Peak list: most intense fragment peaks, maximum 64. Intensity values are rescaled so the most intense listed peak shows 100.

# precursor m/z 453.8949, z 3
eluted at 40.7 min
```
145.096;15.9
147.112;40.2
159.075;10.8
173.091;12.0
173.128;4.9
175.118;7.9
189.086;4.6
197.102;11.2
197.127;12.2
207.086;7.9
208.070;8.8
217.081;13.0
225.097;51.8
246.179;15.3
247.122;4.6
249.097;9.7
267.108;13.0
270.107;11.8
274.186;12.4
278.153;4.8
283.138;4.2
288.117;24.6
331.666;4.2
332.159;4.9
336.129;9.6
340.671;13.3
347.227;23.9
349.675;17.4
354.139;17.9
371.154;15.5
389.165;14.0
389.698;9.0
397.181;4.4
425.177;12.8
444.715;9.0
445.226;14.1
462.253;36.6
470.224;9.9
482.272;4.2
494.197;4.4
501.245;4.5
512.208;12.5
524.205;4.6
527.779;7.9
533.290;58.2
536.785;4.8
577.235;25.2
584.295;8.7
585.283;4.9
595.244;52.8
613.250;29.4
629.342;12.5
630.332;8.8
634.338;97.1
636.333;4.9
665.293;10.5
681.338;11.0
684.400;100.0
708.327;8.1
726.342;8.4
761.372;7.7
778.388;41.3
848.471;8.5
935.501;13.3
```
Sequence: ASEHSTITADTVK (confidence 99%)
PTMs: none; Elemental formula: C56H94N16O23; Calculated monoisotopic mass: 1358.6678 Da; Precursor mass error: -3.6 ppm; Cleavages seen: 11 of 12; Organism: Bdellovibrio bacteriovorus; Precursor neutral mass: 1358.663 Da; Peptide ends: one end was not made by the enzyme; Order taken from the database: A1-S2
Peak assignments: 145.096 TA-CO internal | 147.112 y1 | 159.075 b2 | 173.091 TA internal | 189.086 ST internal | 197.102 HS-CO internal | 207.086 HS-H2O internal | 217.081 SE internal | 225.097 HS internal | 246.179 y2 | 249.097 EH-H2O internal | 267.108 EH internal | 270.107 b3-H2O | 288.117 b3 | 336.129 SEH-H2O internal | 347.227 y3 | 354.139 SEH internal | 389.165 TADT internal | 397.181 a4 | 425.177 b4 | 445.226 y4-NH3 | 462.253 y4 | 494.197 b5-H2O | 512.208 b5 | 527.779 y10-H2O²⁺ | 533.290 y5 | 536.785 y10²⁺ | 595.244 b6-H2O | 613.250 b6 | 634.338 y6 | 708.327 b7-H2O | 726.342 b7 | 848.471 y8 | 935.501 y9

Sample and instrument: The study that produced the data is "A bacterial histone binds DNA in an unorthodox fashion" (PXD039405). The sample: organism: Bdellovibrio bacteriovorus; material: cells; extract: whole cell extract; method: Q Exactive, HCD, 120 min gradient. Digest: trypsin. The data were collected using HCD fragmentation.